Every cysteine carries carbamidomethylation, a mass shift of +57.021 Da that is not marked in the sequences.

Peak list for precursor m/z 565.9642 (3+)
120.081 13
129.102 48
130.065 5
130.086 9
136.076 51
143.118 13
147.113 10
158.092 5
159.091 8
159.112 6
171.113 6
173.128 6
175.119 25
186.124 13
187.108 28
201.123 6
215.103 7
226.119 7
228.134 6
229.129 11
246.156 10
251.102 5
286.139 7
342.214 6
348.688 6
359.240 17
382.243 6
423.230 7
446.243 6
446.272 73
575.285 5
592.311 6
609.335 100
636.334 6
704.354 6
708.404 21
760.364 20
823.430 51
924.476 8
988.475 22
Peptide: GKLM(+15.99)EQGIDVYSLAR 99%
Mods: oxidation on M4; Theoretical neutral mass: 1694.8662 Da; Bond coverage: 11 of 14; Protein match: Xanthine phosphoribosyltransferase (xpt, C7GE66); Order not fixed by the main ion series: G1-K2, L3-M4, Q6-G7
Fragment matches:
y1 175.12
y2 246.16
y3 359.24
y4 446.27
y5 609.34
y6 708.40
y7 823.43
b2 186.12
b4 446.24
b5 575.29
b7 760.36
b9 988.48
y1-NH3 158.09
y2-NH3 229.13
y3-NH3 342.21
y5-NH3 592.31
b4-CH4SO 382.24
b9-CH4SO 924.48
int(GI-CO) 143.12
int(GI) 171.11
int(SL-CO) 173.13
int(DV-CO) 187.11
int(SL) 201.12
int(DV) 215.10
int(YS) 251.10
int(GID) 286.14
immonium Y 136.08

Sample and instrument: Taxonomy: Roseburia intestinalis L1-82. Recorded for this sample: strain: L1-82; genome: PRJNA30005; medium: YCFA with 0.5% acetylated galactoglucomannan; time: mid-exponential phase. enzyme=trypsin. Fragment spectra were generated by HCD and measured on Q Exactive.